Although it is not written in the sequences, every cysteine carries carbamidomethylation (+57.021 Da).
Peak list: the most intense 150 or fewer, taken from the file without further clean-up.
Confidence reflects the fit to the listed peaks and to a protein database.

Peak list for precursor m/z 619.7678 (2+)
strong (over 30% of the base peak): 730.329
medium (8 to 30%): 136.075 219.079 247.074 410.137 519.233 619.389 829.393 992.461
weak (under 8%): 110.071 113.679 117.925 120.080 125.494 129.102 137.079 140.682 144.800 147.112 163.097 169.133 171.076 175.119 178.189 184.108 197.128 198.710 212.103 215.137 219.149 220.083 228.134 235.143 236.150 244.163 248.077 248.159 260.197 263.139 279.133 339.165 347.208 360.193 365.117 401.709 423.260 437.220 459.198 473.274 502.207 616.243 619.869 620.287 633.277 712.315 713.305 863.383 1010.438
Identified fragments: immonium Y 136.075, immonium Y M+1 137.079, internal VP-CO 169.133, y1 175.119, internal PN-CO 184.108, internal VP 197.128, internal PN 212.103, a2 219.079, a2 M+1 220.083, internal YV-CO 235.143, b2 247.074, b2 M+1 248.077, internal YV 263.139, internal YVP 360.193, b3 410.137, y4-NH3 502.207, y4 519.233, y5 633.277, y6-H2O 712.315, y6-NH3 713.305, y6 730.329, y7 829.393, y8 992.461
Best match: DMYVPNPSCR (confidence 99%)
Formula: C51H79N15O17S2
Cleavages seen: 6 of 9
Observed mass: 1237.521 Da

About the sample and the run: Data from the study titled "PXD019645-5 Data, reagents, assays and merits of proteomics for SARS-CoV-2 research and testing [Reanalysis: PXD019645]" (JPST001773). Proteins were subjected to digestion with trypsin. Acquisition was done on Orbitrap Fusion Lumos.